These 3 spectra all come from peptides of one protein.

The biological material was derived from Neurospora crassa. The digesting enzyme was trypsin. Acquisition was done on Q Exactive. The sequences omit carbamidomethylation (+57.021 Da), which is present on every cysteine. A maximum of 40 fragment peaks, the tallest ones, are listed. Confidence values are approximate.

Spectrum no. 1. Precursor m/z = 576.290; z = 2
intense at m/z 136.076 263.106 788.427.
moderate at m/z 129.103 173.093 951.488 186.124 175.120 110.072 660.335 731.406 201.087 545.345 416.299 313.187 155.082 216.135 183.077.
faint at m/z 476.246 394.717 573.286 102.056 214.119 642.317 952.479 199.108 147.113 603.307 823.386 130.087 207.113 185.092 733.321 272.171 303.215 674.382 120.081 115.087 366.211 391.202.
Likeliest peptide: EAYGGEELRK
Confidence: 0.99
Ion assignments: 136.076: immonium Y, 788.427: y7, 129.103: y1-H2O, 173.093: a2, 951.488: y8, 731.406: y6, 201.087: b2, 545.345: y4, 416.299: y3, 183.077: b2-H2O, 476.246: y8 2+, 394.717: y7 2+, 102.056: a1, 147.113: y1, 130.087: y1-NH3, 303.215: y2, 674.382: y5, 366.211: y6 2+

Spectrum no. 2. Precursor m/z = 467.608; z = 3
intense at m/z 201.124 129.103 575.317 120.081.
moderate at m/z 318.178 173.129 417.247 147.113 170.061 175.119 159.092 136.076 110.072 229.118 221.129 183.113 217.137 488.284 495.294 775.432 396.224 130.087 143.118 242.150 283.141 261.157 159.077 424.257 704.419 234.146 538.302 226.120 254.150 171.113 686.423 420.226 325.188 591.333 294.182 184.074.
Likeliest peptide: AGLATVLSISAVGNK
Confidence: 0.99
Ion assignments: 129.103: y1-H2O, 575.317: y6, 318.178: y3, 417.247: y4, 147.113: y1, 488.284: y5, 495.294: b6-H2O, 775.432: y8, 396.224: b5-H2O, 130.087: y1-NH3, 242.150: b3, 261.157: y2

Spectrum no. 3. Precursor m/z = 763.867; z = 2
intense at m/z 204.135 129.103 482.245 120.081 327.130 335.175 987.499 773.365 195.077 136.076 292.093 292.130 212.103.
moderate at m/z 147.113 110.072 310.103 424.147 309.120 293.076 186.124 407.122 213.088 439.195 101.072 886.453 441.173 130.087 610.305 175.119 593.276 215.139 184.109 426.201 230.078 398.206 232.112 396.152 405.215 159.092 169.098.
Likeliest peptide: NPDNVTLYQFMGK
Confidence: 0.99
Ion assignments: 204.135: y2, 129.103: y1-H2O, 482.245: y4, 120.081: immonium F, 327.130: b3, 335.175: y3, 987.499: y8, 773.365: y6, 195.077: b2-NH3, 136.076: immonium Y, 292.130: int(YQ), 212.103: b2, 147.113: y1, 310.103: b3-NH3, 424.147: b4-NH3, 309.120: b3-H2O, 186.124: y2-H2O, 213.088: int(PD), 439.195: int(YQF), 101.072: immonium Q, 886.453: y7, 441.173: b4, 130.087: y1-NH3, 610.305: y5, 593.276: y5-NH3, 215.139: int(TL), 184.109: a2, 426.201: int(PDNV), 230.078: int(DN), 405.215: int(LYQ)

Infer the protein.
methionine--tRNA ligase (NCU07451, Q7SF04).

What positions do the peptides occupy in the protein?
NPDNVTLYQFMGK (323-335), AGLATVLSISAVGNK (486-500), EAYGGEELRK (602-611).

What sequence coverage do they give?
Coverage: 38 of 663 residues, 6%.